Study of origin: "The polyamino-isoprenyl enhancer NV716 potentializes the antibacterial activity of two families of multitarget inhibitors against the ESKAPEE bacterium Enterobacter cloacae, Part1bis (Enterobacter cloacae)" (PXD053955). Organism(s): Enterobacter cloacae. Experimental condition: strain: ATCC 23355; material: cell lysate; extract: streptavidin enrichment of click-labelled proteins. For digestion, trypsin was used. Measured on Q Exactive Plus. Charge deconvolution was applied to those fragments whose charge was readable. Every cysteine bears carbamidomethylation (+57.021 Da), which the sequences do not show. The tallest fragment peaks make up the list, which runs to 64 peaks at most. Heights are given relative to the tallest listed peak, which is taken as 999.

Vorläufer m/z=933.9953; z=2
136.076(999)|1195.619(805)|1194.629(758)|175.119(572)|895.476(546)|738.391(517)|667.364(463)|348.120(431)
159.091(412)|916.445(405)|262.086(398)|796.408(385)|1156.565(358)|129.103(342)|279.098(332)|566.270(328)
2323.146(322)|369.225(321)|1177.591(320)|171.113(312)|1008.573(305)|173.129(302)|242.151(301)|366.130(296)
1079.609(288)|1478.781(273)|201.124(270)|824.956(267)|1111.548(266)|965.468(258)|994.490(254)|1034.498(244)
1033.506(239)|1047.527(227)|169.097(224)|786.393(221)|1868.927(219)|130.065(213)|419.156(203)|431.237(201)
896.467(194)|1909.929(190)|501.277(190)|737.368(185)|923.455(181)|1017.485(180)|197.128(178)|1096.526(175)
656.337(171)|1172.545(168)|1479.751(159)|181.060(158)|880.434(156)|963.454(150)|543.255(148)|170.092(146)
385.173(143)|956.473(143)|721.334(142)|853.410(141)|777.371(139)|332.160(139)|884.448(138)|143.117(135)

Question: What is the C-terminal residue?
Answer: Arginine, symbol R.

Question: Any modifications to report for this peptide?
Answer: Modifications to report: none.

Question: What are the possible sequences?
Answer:
1. GLAFGNIDAIVEHVQQR | almost certain, 99%

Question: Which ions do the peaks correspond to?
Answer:
143.117 a2
171.113 b2
175.119 y1
242.151 b3
431.237 y3
543.255 b6-NH3
656.337 b7-NH3
667.364 y5
796.408 y6
895.476 y7
896.467 y7 iso1
1008.573 y8
1079.609 y9
1177.591 y10-NH3
1194.629 y10
1195.619 y10 iso1
1478.781 y13

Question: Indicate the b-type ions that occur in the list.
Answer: b2 and b3.

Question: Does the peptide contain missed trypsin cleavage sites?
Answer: No site was missed.

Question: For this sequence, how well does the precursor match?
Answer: The error is +0.7 ppm relative to the theoretical m/z of 933.9947.

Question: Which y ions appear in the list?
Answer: y1, y3, y5, y6, y7, y8, y9, y10 and y13.